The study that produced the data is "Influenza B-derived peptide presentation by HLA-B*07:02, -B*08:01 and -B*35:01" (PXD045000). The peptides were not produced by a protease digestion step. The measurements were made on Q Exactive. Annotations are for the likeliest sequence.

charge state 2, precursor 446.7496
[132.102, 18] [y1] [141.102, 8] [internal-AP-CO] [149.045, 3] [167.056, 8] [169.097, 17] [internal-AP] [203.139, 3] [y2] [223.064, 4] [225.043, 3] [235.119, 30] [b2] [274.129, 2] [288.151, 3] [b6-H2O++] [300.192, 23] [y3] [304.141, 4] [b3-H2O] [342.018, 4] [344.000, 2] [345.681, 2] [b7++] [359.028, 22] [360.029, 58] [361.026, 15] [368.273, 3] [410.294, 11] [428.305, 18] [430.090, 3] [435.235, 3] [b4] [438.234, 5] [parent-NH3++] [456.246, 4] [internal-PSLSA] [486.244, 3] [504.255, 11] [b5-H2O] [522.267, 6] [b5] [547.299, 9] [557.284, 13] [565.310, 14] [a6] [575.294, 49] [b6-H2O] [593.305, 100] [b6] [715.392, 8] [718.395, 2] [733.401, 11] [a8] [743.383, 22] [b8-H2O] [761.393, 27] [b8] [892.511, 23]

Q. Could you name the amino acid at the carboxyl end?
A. That is leucine or isoleucine (L/I).

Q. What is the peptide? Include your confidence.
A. HPSLSAPAL
Reliability: 99%

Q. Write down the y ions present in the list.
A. y1, y2 and y3.

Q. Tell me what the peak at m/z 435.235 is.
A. The peak at m/z 435.235 is the ion b4, which here means the first 4 residues (HPSL), charge 1+.